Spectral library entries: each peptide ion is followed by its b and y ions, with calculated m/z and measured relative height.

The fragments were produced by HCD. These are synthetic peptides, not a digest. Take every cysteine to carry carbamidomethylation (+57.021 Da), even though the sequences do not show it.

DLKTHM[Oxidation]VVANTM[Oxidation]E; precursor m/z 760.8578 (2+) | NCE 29
148.060 70 y1
229.118 60 b2
295.096 999 y2
357.213 50 b3
371.681 30 b6++
396.144 699 y3
421.215 60 b7++
458.261 90 b4
470.750 70 b8++
506.268 60 b9++
510.186 210 y4
563.290 100 b10++
581.224 290 y5
595.320 140 b5
613.814 330 b11++
680.292 150 y6
687.331 170 b12++
703.344 70 y12++
742.355 180 b6
779.360 50 y7
841.424 350 b7
926.396 30 y8
940.492 599 b8
1011.529 340 b9
1125.572 290 b10
1164.502 40 y10
1226.620 110 b11

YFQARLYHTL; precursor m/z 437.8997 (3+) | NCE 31
132.102 446 y1
233.150 607 y2
437.251 203 y7++
501.280 203 y8++
574.814 419 y9++
646.356 216 y5
779.420 999 b6
873.494 230 y7

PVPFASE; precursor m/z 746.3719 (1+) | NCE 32
148.060 60 y1
197.128 150 b2
235.092 120 y2
294.181 50 b3
306.130 90 y3
441.250 40 b4
453.198 70 y4
512.287 50 b5
550.251 999 y5
649.319 70 y6

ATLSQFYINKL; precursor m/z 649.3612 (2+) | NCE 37
132.102 70 y1
173.092 749 b2
260.197 819 y2
286.176 60 b3
373.208 150 b4
374.240 999 y3
487.324 410 y4
501.267 50 b5
648.335 80 b6
650.387 300 y5
797.456 230 y6
811.398 10 b7
925.514 50 y7
1012.546 240 y8
1125.630 50 y9

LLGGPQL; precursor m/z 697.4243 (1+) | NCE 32
227.175 50 b2
260.160 90 y2
284.197 20 b3
341.218 60 b4
357.213 999 y3
414.235 190 y4
438.271 20 b5
471.256 200 y5
566.330 120 b6
584.340 110 y6

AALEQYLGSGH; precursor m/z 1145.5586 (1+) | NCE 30
156.077 440 y1
213.098 120 y2
256.166 160 b3
300.130 260 y3
357.152 999 y4
385.208 170 b4
470.236 819 y5
513.267 340 b5
633.299 769 y6
676.330 629 b6
761.358 120 y7
789.414 210 b7

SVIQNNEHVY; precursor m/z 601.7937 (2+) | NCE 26
182.081 110 y1
187.108 749 b2
281.150 60 y2
300.192 190 b3
418.208 250 y3
428.250 40 b4
452.201 200 y7++
461.723 40 b8++
508.743 999 y8++
511.257 70 b9++
542.293 30 b5
547.251 80 y4
558.278 30 y9++
661.294 130 y5
775.337 879 y6
903.396 989 y7
922.438 50 b8
1016.480 909 y8
1021.506 20 b9

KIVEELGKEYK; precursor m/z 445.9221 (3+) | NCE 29
147.113 208 y1
242.186 66 b2
284.160 22 y4++
310.176 615 y2
312.671 143 y5++
341.255 77 b3
369.213 274 y6++
433.735 88 y7++
439.219 165 y3
470.297 132 b4
498.256 219 y8++
513.795 121 b9++
547.790 922 y9++
567.314 110 y4
595.327 55 b10++
599.340 417 b5
604.332 725 y10++
624.335 999 y5
712.424 44 b6
737.419 318 y6
769.445 77 b7
866.462 373 y7
897.540 22 b8
995.504 560 y8
1094.573 88 y9

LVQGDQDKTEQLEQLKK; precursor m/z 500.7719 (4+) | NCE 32
147.113 666 y1
213.160 999 b2
258.679 30 y4++
275.208 484 y2
323.200 61 y5++
341.218 91 b3
379.742 182 y6++
388.292 272 y3
443.771 91 y7++
496.607 61 y12+++
516.350 394 y4
534.949 91 y13+++
553.956 303 y14+++
557.772 30 b10++
558.817 151 y9++
596.643 272 y15+++
618.658 61 b16+++
621.802 30 b11++
622.864 242 y10++
629.665 91 y16+++
645.393 726 y5
680.378 242 y11++
744.407 151 y12++
758.477 515 y6
801.920 151 y13++
830.431 878 y14++
886.536 151 y7
894.460 61 y15++
1116.626 121 y9

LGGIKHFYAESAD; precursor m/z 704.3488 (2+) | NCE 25
134.045 70 y1
171.113 30 b2
205.082 140 y2
292.114 210 y3
341.218 60 b4
421.157 130 y4
458.756 60 b8++
492.194 100 y5
494.274 190 b9++
558.795 739 b10++
602.311 999 b11++
619.296 70 y11++
637.830 929 b12++
647.807 110 y12++
655.257 90 y6
753.441 170 b7
916.504 280 b8
939.384 70 y8
987.541 270 b9
1067.479 110 y9
1116.584 310 b10

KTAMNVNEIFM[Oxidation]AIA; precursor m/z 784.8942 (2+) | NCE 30
203.139 370 y2
230.150 40 b2
274.176 80 y3
301.187 50 b3
380.195 10 b7++
421.212 80 y4
432.228 130 b4
444.716 210 b8++
501.258 350 b9++
546.270 70 b5
568.280 90 y5
574.792 629 b10++
645.339 250 b6
648.310 999 b11++
681.364 10 y6
683.828 420 b12++
740.370 30 b13++
759.382 90 b7
888.424 360 b8
1001.508 779 b9
1148.577 440 b10
1295.612 90 b11
1366.649 180 b12

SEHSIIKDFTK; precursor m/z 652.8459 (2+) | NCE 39
147.113 999 y1
248.160 509 y2
354.141 869 b3
395.229 350 y3
441.173 679 b4
510.256 420 y4
554.257 280 b5
638.351 539 y5
751.435 340 y6
864.519 270 y7
951.551 529 y8

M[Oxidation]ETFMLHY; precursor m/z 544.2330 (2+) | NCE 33
182.081 310 y1
277.085 230 b2
319.140 999 y2
378.133 70 b3
432.224 330 y3
525.201 40 b4
563.265 260 y4
656.242 30 b5
710.333 200 y5
769.326 30 b6
811.381 220 y6
940.423 60 y7